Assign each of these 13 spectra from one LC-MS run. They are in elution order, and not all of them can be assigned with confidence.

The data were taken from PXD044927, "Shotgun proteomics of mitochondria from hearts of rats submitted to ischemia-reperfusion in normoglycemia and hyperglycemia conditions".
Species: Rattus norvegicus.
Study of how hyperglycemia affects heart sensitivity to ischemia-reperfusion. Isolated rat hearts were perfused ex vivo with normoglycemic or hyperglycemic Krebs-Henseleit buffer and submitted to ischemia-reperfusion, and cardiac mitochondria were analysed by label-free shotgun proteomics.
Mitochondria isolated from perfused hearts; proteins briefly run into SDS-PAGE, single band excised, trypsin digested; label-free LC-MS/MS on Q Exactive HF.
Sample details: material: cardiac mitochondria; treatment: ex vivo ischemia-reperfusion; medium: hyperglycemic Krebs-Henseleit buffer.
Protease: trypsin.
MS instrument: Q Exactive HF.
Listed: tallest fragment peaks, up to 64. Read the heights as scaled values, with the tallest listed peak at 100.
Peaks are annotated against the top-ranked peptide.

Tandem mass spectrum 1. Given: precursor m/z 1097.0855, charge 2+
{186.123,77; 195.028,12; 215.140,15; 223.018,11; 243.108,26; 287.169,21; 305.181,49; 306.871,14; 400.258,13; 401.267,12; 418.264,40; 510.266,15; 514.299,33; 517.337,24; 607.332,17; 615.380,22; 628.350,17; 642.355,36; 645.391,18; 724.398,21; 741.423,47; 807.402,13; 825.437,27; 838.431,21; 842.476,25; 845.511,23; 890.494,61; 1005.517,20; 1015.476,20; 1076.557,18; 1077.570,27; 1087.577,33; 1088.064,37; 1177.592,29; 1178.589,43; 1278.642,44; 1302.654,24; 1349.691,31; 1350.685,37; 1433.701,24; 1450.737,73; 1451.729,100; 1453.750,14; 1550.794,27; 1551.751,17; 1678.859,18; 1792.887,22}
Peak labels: 186.123 internal-GK, 215.140 b2, 243.108 internal-NQ, 287.169 y3-H2O, 305.181 y3, 400.258 b4, 418.264 y4, 514.299 b5, 517.337 y5, 642.355 b6, 645.391 y6, 724.398 b7-NH3, 741.423 b7, 825.437 b8-NH3, 842.476 b8, 890.494 y9, 1005.517 y10, 1076.557 y11, 1077.570 y11 M+1, 1087.577 precursor-NH3++, 1177.592 y12, 1178.589 y12 M+1, 1278.642 y13, 1349.691 y14, 1350.685 y14 M+1, 1433.701 y15-NH3, 1450.737 y15, 1451.729 y15 M+1
Best candidate: ITGKNQVTATTADGSTQVIGTK selected as M+2
Certainty: firm
Chemical formula: C91H159N27O35; Theoretical neutral mass: 2190.1492 Da; Bonds covered: 15 of 21; Species: Rattus norvegicus

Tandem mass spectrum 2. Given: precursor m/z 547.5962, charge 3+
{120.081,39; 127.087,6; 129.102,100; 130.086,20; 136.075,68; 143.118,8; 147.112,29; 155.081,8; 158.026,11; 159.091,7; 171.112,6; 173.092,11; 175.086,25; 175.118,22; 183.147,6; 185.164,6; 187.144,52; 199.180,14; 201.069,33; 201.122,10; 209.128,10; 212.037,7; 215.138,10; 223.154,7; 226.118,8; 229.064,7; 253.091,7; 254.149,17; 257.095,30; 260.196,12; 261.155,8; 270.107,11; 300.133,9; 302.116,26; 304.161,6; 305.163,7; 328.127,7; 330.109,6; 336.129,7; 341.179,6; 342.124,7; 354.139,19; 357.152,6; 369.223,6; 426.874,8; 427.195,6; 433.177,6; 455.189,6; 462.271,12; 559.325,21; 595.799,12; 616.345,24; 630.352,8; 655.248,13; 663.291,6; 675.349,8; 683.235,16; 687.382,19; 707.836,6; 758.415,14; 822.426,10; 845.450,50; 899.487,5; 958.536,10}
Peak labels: 129.102 y1-H2O, 130.086 y1-NH3, 147.112 y1, 159.091 W immonium, 201.069 a1, 226.118 internal-AGP, 260.196 y2, 302.116 a2, 330.109 b2, 336.129 internal-TDH-H2O, 342.124 b5++, 354.139 internal-TDH, 433.177 b7-H2O++, 455.189 internal-TTDH, 462.271 y3, 559.325 y4, 616.345 y5, 687.382 y6, 758.415 y7, 845.450 y8, 958.536 y9
Best candidate: C(nem)TTDHISAAGPW(ox)LK
Certainty: fair

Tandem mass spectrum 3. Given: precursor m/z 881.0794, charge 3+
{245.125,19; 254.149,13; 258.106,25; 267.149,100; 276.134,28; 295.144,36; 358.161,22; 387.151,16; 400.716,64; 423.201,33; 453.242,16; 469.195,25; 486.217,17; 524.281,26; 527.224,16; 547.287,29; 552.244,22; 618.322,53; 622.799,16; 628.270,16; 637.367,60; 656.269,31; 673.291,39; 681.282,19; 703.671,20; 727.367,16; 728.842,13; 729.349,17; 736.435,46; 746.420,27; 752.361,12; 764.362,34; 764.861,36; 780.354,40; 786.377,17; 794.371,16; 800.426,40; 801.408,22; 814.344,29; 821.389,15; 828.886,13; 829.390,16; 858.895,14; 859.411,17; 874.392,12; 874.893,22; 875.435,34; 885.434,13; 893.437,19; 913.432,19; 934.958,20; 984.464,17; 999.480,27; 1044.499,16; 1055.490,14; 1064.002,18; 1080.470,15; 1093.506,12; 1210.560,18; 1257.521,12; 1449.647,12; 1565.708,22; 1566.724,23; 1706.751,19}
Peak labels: 245.125 y2-NH3, 258.106 internal-AGE, 267.149 a2, 295.144 b2, 358.161 internal-EEV, 387.151 internal-QEE, 423.201 b3, 486.217 internal-QEEV, 527.224 internal-PYHE, 547.287 y5, 552.244 b4, 618.322 y6, 656.269 internal-PYHEE, 681.282 b5, 746.420 y7, 752.361 a6, 780.354 b6, 874.893 y14++, 875.435 b7-H2O, 893.437 b7
Best candidate: FFQEEVIPYHEEW(diox)EKAGEVSR
Certainty: fair

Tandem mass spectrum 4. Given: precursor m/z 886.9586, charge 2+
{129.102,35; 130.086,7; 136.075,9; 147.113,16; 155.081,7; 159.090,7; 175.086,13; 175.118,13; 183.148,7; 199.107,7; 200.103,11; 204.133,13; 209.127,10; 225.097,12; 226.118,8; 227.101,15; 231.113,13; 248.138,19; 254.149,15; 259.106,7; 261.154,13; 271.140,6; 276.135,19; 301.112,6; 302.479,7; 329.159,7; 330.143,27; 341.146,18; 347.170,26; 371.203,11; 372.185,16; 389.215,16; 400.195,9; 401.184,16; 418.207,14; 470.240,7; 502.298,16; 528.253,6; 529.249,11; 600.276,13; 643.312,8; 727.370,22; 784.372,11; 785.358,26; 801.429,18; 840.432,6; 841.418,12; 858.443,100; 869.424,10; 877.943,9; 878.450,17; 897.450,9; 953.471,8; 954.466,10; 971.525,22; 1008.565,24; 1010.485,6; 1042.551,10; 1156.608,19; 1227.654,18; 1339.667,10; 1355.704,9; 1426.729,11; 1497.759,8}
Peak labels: 129.102 y1-H2O, 130.086 y1-NH3, 147.113 y1, 155.081 internal-GP, 159.090 W immonium, 200.103 internal-AQ, 248.138 a2, 259.106 b2-NH3, 261.154 y2, 271.140 internal-AAQ, 276.135 b2, 329.159 b3-H2O, 330.143 b3-NH3, 347.170 b3, 371.203 y3-H2O, 372.185 y3-NH3, 389.215 y3, 400.195 b4-H2O, 401.184 b4-NH3, 418.207 b4, 470.240 internal-IGPW(ox), 502.298 y4, 528.253 b5-H2O, 529.249 b5-NH3, 600.276 b6-NH3, 784.372 b8-H2O, 785.358 b8-NH3, 801.429 y6, 841.418 y7-NH3, 858.443 y7, 877.943 precursor-H2O++, 878.450 precursor-NH3++, 897.450 b9-H2O, 954.466 b10-H2O, 971.525 y8, 1042.551 y9, 1156.608 y10, 1227.654 y11, 1355.704 y12, 1426.729 y13, 1497.759 y14
Best candidate: QFAAQANAIGPW(ox)IQNK
Certainty: fair

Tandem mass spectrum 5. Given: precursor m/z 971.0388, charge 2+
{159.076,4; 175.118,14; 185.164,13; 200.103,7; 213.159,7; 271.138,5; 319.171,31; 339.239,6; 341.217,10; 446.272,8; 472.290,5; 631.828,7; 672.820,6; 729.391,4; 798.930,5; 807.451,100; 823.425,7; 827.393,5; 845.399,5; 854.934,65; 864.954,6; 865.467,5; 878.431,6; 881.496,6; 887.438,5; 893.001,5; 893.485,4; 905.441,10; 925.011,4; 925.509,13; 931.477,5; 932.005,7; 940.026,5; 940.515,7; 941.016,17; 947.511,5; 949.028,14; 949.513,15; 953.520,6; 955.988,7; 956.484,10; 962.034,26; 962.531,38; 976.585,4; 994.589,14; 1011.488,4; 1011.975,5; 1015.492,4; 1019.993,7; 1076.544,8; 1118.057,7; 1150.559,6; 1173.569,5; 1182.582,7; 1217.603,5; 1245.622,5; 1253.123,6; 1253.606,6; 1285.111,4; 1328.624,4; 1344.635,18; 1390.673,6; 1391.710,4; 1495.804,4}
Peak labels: none
Best candidate: no reliable match

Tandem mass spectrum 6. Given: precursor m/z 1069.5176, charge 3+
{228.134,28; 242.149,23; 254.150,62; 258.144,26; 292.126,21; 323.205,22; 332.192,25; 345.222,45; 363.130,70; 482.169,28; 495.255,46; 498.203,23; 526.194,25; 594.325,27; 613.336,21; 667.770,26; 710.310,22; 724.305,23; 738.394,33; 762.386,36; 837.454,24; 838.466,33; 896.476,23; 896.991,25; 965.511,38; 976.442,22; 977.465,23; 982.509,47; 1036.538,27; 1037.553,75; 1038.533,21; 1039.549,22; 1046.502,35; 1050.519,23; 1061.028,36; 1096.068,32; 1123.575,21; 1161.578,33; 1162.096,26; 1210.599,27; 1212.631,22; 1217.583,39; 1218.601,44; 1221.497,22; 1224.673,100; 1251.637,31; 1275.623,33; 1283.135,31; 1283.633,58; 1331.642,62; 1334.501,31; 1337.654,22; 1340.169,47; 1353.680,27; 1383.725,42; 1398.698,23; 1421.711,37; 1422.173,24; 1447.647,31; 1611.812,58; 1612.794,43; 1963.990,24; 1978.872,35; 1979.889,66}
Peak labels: 332.192 y3, 363.130 b3, 495.255 y4, 498.203 a4, 526.194 b4, 594.325 y5, 837.454 y15-NH3++, 896.476 y16++, 982.509 y18++, 1096.068 y20++, 1161.578 y21++, 1210.599 y22-NH3++, 1283.633 y23++, 1331.642 y24-NH3++, 1340.169 y24++, 1421.711 y25++, 1963.990 y18
Best candidate: M(ox)SQYLEN(deam)MNIGDTIEFRGPNGLLVYQGK selected as M+2
Certainty: fair
Also possible: M(ox)SQYLENMN(deam)IGDTIEFRGPNGLLVYQGK selected as M+2 (speculative)
Species: Rattus norvegicus

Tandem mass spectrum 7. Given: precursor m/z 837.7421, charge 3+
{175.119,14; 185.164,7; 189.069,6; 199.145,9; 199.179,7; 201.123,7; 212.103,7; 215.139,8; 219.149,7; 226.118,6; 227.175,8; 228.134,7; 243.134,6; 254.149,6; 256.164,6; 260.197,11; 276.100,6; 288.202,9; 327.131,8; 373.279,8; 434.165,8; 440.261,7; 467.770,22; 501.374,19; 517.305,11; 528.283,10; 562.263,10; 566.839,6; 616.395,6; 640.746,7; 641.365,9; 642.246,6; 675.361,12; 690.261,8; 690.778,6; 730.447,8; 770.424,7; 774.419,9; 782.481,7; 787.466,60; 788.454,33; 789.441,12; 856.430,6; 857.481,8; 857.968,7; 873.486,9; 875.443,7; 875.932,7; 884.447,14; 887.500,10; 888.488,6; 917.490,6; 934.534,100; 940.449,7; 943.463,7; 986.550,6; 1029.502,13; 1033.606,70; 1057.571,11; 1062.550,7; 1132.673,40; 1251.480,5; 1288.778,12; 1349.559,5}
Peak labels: 189.069 b2, 199.145 internal-VV, 199.179 internal-LI-CO, 201.123 internal-SL, 227.175 internal-LI, 228.134 internal-LN, 256.164 internal-VGV, 260.197 y2, 276.100 b3, 327.131 internal-PDN, 373.279 y3, 434.165 internal-FGND, 467.770 y8++, 501.374 y4, 517.305 y9++, 566.839 y10++, 616.395 y5, 730.447 y6, 787.466 y7, 857.481 y16++, 934.534 y8, 1033.606 y9, 1132.673 y10
Best candidate: GMSLNLEPDNVGVVVFGNDKLIK, carrying an iron(III) ion in place of three protons (+52.911 Da) at an undetermined site
Certainty: good

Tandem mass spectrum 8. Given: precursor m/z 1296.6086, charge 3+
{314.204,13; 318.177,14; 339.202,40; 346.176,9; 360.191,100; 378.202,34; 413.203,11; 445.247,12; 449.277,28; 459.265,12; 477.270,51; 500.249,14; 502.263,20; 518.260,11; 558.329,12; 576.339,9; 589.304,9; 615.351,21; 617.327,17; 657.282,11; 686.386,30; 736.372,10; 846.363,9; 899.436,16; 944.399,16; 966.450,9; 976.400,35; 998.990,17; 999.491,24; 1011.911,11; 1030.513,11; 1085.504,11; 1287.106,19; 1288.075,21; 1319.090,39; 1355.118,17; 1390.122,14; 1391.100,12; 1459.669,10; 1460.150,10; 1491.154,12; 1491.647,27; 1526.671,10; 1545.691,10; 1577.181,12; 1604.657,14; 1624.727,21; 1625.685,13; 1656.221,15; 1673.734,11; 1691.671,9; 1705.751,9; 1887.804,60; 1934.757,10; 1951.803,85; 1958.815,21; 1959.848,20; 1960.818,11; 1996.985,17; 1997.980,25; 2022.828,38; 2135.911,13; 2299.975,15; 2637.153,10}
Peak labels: 314.204 internal-TIV, 318.177 y3, 339.202 internal-PLQ, 360.191 b3-H2O, 378.202 b3, 449.277 a4, 477.270 b4, 502.263 internal-PLQY, 558.329 b5-H2O, 576.339 b5, 589.304 y5, 615.351 internal-PLQYL, 686.386 internal-PLQYLA, 736.372 y6, 899.436 y7, 944.399 y16-CH4SO++, 976.400 y16++, 1011.911 y17++, 1085.504 y9, 1319.090 y22++, 1390.122 y24++, 1491.154 y26++, 1491.647 y26++ M+1, 1526.671 y27++, 1604.657 y13, 1656.221 y30++, 1691.671 y14, 1705.751 y31++, 1887.804 y16-CH4SO, 1934.757 y16-NH3, 1951.803 y16, 2022.828 y17, 2135.911 y18, 2637.153 y22
Best candidate: YTIVVSATASDAAPLQYLAPYSGC(nem)SM(ox)GEYFRDNGK selected as M+1
Certainty: firm
Chemical formula: C172H256N42O57S2; Theoretical neutral mass: 3885.7866 Da; Bonds covered: 17 of 34

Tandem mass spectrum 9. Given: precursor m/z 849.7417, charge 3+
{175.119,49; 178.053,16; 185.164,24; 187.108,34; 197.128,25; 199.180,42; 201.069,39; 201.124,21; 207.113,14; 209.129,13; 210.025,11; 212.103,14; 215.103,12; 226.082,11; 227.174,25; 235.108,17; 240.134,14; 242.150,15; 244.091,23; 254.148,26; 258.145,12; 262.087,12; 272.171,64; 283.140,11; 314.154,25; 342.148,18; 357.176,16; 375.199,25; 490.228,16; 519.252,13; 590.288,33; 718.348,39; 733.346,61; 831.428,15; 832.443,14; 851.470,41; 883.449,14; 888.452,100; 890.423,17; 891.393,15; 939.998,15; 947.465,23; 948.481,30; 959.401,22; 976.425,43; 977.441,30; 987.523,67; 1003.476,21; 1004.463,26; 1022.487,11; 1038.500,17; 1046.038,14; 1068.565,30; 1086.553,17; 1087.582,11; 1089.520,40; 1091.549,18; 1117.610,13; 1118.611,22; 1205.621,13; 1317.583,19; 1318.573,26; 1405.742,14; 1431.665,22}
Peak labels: 175.119 y1, 207.113 a2, 235.108 b2, 283.140 internal-PNA, 357.176 internal-IQD, 375.199 y3, 490.228 y4, 733.346 y7, 959.401 y9-NH3, 976.425 y9, 1003.476 b9, 1089.520 y10, 1317.583 y11
Best candidate: AYMQNPNAIILC(nem)IQDGSVDAER selected as M+1
Certainty: good
Chemical formula: C108H172N30O37S2; Theoretical neutral mass: 2545.1941 Da; Bonds covered: 9 of 21; Species: Rattus norvegicus

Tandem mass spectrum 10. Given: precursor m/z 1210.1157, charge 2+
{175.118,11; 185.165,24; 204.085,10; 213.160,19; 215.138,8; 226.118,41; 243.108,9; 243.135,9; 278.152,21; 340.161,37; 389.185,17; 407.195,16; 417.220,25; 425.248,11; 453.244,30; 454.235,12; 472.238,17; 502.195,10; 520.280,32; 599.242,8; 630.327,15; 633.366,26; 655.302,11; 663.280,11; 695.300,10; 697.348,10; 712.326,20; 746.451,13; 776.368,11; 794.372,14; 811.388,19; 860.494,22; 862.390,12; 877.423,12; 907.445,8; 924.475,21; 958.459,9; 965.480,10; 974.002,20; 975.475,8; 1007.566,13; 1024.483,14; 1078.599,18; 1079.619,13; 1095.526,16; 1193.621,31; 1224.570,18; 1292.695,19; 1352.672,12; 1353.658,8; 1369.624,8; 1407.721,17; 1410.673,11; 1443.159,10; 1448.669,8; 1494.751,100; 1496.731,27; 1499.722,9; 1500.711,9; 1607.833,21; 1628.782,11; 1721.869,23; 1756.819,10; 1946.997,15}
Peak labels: 185.165 a2, 213.160 b2, 215.138 internal-LE-CO, 226.118 internal-PQ, 243.108 internal-QN, 243.135 internal-LE, 278.152 y2, 340.161 internal-PQN, 389.185 y3-H2O, 407.195 y3, 453.244 internal-PQNI, 454.235 b5-H2O, 472.238 b5, 520.280 y4, 633.366 y5, 655.302 internal-PQNISD, 697.348 b7, 746.451 y6, 794.372 b8-NH3, 811.388 b8, 860.494 y7, 907.445 b9-NH3, 924.475 b9, 965.480 y17-NH3++, 974.002 y17++, 1007.566 y8, 1078.599 y9, 1193.621 y10, 1292.695 y11, 1407.721 y12, 1494.751 y13, 1607.833 y14, 1721.869 y15, 1946.997 y17
Best candidate: VLSGDPQNISDVDAFNLLLEMK selected as M+1
Certainty: firm
Chemical formula: C106H172N26O36S; Theoretical neutral mass: 2417.2148 Da; Bonds covered: 16 of 21; Species: Rattus norvegicus

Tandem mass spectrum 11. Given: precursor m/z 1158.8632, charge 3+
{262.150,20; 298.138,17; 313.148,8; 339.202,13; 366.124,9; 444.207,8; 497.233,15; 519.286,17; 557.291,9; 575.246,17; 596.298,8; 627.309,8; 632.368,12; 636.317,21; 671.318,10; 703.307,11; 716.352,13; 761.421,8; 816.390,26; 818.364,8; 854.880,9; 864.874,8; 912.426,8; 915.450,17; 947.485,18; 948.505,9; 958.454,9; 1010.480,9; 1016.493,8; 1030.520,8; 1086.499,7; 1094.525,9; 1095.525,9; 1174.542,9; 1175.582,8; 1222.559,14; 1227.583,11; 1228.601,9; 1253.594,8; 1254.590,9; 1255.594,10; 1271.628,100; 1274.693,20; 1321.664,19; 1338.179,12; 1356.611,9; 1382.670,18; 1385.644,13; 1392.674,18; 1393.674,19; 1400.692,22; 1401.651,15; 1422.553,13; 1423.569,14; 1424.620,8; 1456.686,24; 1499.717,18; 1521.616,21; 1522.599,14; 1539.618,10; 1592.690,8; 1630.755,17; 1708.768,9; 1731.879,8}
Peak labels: 262.150 y2, 519.286 y5, 632.368 y6, 761.421 y7, 947.485 y8, 1094.525 y9, 1095.525 y9 M+1, 1385.644 y11, 1422.553 b13, 1456.686 y12
Best candidate: LC(nem)GGDDDAAGQFFPEAAQVAYQM(ox)WELSAVSR selected as M+1
Certainty: good
Chemical formula: C152H221N39O51S2; Theoretical neutral mass: 3472.5340 Da; Bonds covered: 9 of 30

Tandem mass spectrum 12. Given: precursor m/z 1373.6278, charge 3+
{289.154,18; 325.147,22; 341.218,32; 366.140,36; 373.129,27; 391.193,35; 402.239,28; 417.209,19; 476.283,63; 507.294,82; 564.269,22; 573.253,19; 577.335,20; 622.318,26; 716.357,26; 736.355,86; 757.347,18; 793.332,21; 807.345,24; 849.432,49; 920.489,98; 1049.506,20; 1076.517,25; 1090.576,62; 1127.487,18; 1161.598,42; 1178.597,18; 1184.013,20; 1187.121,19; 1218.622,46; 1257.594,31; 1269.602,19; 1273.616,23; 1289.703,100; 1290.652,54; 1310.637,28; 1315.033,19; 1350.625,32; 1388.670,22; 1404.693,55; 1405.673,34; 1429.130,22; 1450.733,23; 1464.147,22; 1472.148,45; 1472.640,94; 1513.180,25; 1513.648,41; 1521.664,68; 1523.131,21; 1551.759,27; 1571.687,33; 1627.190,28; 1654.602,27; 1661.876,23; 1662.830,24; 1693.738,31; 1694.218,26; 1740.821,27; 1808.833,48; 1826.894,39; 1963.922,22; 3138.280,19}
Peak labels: 341.218 b4, 507.294 y4, 622.318 y5, 716.357 b7-H2O, 736.355 y6, 849.432 y7, 920.489 y8, 1076.517 b10, 1090.576 y10, 1257.594 y24++, 1289.703 y13, 1404.693 y14, 1429.130 y26++, 1464.147 y27-NH3++, 1472.640 y27++, 1513.180 y28-H2O++, 1513.648 y28-NH3++, 1551.759 y15, 1571.687 y29++, 1627.190 b31-NH3++, 1826.894 y18, 1963.922 y19
Best candidate: GILGYTEDQVVSC(nem)DFN(deam)SNSHSSTFDAGAGIALNDNFVK
Certainty: speculative
Also possible: GILGYTEDQVVSC(nem)DFNSNSHSSTFDAGAGIALNDNFVK selected as M+1 (speculative); GILGYTEDQVVSC(nem)DFNSN(deam)SHSSTFDAGAGIALNDNFVK (speculative)

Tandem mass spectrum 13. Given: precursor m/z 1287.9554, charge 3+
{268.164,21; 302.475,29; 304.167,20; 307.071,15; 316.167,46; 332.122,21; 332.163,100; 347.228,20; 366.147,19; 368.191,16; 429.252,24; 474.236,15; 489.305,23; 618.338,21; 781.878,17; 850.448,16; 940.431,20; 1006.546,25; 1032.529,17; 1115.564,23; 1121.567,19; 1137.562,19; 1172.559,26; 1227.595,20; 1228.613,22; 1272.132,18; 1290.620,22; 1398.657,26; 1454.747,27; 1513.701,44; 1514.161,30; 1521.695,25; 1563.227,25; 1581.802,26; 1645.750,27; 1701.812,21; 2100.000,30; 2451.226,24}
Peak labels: 268.164 b3-CH4SO, 304.167 a3, 332.163 b3, 347.228 y3, 366.147 internal-MAY, 489.305 y5, 618.338 y6, 1006.546 y9, 1121.567 y10, 1172.559 y21++, 1398.657 y25++, 1513.701 y27++, 1563.227 y28++, 1581.802 y14, 2100.000 y19
Best candidate: M(ox)AILQYVTESMAYMLSANMDQGFKDFQIEAAISK selected as M+1
Certainty: tentative
Also possible: MAILQYVTESM(ox)AYMLSANMDQGFKDFQIEAAISK selected as M+1 (speculative)
Species: Rattus norvegicus